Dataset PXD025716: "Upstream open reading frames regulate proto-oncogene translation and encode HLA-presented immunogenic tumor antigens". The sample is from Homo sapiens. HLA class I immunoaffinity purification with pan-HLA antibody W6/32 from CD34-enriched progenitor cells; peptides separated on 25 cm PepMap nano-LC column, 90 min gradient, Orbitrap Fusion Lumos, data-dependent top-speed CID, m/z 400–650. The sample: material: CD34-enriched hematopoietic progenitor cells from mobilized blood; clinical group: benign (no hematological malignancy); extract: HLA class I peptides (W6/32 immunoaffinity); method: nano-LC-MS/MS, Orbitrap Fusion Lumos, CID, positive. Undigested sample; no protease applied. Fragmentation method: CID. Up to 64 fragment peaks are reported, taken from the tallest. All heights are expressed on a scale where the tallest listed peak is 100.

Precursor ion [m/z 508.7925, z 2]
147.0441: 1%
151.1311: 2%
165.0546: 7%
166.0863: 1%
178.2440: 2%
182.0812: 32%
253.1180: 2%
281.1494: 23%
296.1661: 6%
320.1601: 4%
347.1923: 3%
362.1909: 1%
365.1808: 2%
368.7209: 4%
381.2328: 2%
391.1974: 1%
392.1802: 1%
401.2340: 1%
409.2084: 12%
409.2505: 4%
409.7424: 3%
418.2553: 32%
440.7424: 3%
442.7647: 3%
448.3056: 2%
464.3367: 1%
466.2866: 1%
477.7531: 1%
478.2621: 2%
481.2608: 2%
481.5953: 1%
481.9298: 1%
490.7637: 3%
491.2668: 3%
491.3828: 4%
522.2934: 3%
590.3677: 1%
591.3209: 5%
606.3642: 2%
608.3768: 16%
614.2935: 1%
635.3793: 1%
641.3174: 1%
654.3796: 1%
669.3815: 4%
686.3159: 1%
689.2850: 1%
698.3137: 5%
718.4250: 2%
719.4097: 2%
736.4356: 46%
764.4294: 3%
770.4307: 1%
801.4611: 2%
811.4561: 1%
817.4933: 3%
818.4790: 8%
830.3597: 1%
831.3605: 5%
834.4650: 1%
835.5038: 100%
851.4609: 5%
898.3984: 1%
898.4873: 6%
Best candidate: QPGVLIQVY, probability 0.99
Mods: none
Error: +0.2 ppm
Matched intensity: 63%
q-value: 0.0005
Stretches of unproven order: Q1-V4
What each peak is: y1 at 182.0812, y2 at 281.1494, y3 at 409.2084, y4 at 522.2934, y5 at 635.3793, b6 at 608.3768, b7 at 736.4356, b8 at 835.5038, y3-H2O at 391.1974, y3-NH3 at 392.1802, b4-NH3 at 365.1808, b5-NH3 at 478.2621, b6-H2O at 590.3677, b7-H2O at 718.4250, b7-NH3 at 719.4097, b8-H2O at 817.4933, b8-NH3 at 818.4790